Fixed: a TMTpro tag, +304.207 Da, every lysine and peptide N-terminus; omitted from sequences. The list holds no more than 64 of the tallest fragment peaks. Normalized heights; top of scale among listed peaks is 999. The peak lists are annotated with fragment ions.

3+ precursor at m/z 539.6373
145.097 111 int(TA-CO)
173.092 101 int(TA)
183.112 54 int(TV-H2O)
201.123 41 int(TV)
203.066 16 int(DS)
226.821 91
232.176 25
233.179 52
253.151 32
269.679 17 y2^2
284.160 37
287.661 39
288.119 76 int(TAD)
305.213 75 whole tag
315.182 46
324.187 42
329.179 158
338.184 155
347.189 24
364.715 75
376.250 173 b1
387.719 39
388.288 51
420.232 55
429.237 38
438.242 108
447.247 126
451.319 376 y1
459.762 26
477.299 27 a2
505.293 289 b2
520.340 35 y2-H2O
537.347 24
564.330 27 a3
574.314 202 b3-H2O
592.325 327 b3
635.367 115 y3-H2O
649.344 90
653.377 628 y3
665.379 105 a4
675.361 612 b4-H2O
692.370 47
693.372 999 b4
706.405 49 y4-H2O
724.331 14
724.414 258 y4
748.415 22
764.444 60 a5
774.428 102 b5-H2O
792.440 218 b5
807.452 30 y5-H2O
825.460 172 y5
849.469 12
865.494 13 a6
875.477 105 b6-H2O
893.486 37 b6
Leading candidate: AESTVTADSK [0.99]
PTMs: only the fixed ones
Chemical formula: C56[13C]14H119N13[15N]4O25
Intensity explained: 79%

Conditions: Cleaved with trypsin. The experiment used Orbitrap Fusion Lumos as its mass spectrometer.